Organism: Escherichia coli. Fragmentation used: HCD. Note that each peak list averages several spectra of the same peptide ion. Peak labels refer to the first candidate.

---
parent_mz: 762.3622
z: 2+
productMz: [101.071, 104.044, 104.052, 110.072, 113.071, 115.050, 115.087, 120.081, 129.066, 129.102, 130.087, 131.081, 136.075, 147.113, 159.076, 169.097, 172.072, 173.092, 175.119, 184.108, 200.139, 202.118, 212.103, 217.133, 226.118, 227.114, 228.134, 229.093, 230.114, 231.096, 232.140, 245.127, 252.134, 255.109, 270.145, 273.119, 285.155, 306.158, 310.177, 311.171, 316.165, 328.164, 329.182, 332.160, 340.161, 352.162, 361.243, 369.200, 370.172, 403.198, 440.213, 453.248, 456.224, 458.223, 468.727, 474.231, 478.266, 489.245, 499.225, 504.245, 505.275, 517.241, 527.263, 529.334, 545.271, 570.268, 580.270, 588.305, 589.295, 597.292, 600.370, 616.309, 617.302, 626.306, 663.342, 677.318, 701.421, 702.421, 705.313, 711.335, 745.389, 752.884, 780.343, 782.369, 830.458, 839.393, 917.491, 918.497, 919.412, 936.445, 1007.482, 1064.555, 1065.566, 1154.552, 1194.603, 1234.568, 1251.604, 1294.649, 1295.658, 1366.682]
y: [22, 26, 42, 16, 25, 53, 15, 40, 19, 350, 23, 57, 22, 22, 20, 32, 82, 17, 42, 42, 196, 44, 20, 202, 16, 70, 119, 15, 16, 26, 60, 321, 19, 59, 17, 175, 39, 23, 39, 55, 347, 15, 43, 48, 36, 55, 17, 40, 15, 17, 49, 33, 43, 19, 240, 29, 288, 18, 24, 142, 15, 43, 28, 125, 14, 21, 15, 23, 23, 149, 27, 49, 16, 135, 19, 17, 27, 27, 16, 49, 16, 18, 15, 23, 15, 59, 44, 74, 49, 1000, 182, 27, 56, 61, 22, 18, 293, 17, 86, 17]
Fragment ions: 175.12 y1 +R; 232.14 y2 +G; 369.20 y3 +H; 597.29 y5 +PM; 711.34 y6 +N; 782.37 y7 +A; 839.39 y8 +G; 936.45 y9 +P; 468.73 y9^2; 1007.48 y10 +A; 504.25 y10^2; 1154.55 y11 +F; 1251.60 y12 +P; 626.31 y12^2; 115.05 b1 +[Carbamyl]-A; 172.07 b2 +G; 273.12 b3 +T; 370.17 b4 +P; 517.24 b5 +F; 580.27 y5-NH3; 919.41 y9-NH3; 1234.57 y12-NH3; 255.11 b3-H2O; 352.16 b4-H2O; 499.23 b5-H2O; 570.27 b6-H2O; 245.13 a3; 489.25 a5; 101.07 int(GA-CO); 129.07 int(GA); 131.08 int(GT-CO); 159.08 int(GT); 169.10 int(AP); 184.11 int(NP-CO); 212.10 int(NP); 226.12 int(APG); 316.17 int(PFA); 340.16 int(PGAN); 403.20 int(GTPF); 104.05 imm M; 110.07 imm H; 120.08 imm F
Peptide matches:
  [Carbamyl]-AGTPFAPGANPMHGR (prob. 0.99)
Intensity explained: 60%
Protein match: PFL-like enzyme TdcE (tdcE, P42632)
Protein positions: 630-644
Species: Escherichia coli
Order not shown by the fragments: P11-M12